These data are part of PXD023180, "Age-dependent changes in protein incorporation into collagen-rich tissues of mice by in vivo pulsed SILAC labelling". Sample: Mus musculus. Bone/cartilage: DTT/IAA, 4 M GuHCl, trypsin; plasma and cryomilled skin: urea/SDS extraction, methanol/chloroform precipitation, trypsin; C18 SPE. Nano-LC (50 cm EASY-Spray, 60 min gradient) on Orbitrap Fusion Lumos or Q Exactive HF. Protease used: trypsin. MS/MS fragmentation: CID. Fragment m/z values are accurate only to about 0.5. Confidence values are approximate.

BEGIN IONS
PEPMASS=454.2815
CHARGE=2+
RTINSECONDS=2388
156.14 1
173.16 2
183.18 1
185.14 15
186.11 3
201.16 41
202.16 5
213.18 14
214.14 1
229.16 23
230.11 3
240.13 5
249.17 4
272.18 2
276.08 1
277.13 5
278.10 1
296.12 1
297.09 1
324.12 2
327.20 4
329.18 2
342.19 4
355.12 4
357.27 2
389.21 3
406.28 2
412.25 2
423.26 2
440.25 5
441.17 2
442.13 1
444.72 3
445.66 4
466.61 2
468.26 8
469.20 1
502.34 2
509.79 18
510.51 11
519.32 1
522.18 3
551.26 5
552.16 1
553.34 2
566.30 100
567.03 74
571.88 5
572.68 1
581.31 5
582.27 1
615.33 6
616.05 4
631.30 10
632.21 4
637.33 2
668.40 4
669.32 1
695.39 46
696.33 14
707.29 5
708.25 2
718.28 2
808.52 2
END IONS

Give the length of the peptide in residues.
Peptide length = 8 residues.

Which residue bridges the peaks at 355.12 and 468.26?
Peak-to-peak difference 113.14; matches leucine or isoleucine (L/I), residue mass 113.08.

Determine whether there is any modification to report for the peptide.
Yes, the peptide is modified: a heavy SILAC label on K8.

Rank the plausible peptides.
VINLIDSK(+6) [0.99]

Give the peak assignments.
- 185.14: a2+
- 213.18: b2+
- 240.13: y2+
- 327.20: b3+
- 355.12: y3+
- 440.25: b4+
- 441.17: b4+ M+1
- 468.26: y4+
- 469.20: y4+ M+1
- 553.34: b5+
- 581.31: y5+
- 582.27: y5+ M+1
- 668.40: b6+
- 669.32: b6+ M+1
- 695.39: y6+
- 696.33: y6+ M+1

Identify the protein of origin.
Aldehyde dehydrogenase, dimeric NADP-preferring (Aldh3a1, P47739), residues 294 to 301.

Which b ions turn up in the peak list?
b2, b3, b4, b5 and b6.

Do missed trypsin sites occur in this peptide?
No missed cleavages.

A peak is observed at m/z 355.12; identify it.
What appears at m/z 355.12 is y3+, namely the last 3 residues (DSK), charge 1+.